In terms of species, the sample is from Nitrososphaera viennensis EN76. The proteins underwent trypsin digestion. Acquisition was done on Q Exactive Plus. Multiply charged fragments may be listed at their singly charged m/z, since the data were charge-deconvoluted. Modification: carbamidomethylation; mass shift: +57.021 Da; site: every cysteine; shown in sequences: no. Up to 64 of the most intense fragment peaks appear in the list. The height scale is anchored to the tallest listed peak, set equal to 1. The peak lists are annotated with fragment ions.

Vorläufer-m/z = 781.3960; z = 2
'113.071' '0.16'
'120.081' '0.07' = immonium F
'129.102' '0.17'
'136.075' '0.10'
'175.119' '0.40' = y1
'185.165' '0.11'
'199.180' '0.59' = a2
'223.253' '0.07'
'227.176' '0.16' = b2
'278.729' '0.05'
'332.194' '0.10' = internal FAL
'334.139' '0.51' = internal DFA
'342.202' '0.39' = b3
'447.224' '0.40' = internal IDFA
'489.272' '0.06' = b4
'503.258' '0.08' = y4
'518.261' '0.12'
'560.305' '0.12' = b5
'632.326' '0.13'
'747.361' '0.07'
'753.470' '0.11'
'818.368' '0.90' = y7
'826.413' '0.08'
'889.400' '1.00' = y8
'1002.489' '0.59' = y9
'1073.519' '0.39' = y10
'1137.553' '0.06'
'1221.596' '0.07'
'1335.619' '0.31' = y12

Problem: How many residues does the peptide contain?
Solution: 14 residues in total.

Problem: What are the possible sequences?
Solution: LIDFALAGEEEQAR (0.99)

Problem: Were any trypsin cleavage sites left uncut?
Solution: Missed cleavages: none.